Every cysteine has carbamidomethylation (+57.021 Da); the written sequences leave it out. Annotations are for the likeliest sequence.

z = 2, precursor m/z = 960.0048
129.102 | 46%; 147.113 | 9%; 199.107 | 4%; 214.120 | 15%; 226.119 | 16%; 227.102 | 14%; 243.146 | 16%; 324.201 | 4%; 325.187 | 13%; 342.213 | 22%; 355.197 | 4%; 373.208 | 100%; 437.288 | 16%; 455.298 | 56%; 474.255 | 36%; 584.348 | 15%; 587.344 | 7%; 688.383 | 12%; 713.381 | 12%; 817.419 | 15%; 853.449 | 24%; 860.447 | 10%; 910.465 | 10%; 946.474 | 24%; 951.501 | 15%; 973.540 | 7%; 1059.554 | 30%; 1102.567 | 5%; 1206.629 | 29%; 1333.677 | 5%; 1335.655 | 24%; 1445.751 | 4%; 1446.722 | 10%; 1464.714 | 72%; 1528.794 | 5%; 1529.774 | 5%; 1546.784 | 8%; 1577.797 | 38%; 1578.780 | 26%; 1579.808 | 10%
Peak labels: [(373.208, "y3"), (1464.714, "y12"), (455.298, "b4"), (129.102, "y1-H2O"), (1577.797, "y13"), (474.255, "y4"), (1059.554, "y9"), (1206.629, "y10"), (946.474, "y8"), (853.449, "y14^2+"), (1335.655, "y11"), (342.213, "b3"), (243.146, "int. NK"), (437.288, "b4-H2O"), (584.348, "b5"), (214.120, "b2"), (951.501, "precursor-NH3^2+"), (817.419, "y7"), (227.102, "int. PE"), (325.187, "b3-NH3"), (688.383, "y6"), (713.381, "b6"), (860.447, "b7"), (910.465, "y15^2+"), (1446.722, "y12-H2O"), (147.113, "y1"), (1546.784, "b13"), (587.344, "y5"), (973.540, "b8"), (1528.794, "b13-H2O"), (1102.567, "b9"), (1529.774, "b13-NH3"), (1445.751, "b12"), (199.107, "int. TP"), (324.201, "b3-H2O"), (355.197, "y3-H2O")]
Proposed peptide: VNKIEEFLEETLTPEK
Posterior probability: 0.99
Other possibilities: none
Molecular formula: C86H139N19O30; Monoisotopic mass: 1917.9935 Da; Error: +0.8 ppm; Backbone bonds with an ion: 14 of 15; Protein match: Chloride intracellular channel protein 5 (CLIC5, Q9NZA1); Protein's organism: Homo sapiens; Measured neutral mass: 1917.995 Da; Residues whose order the peaks leave open: P14-E15

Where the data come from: The sample material stems from Homo sapiens. The data were collected using HCD fragmentation.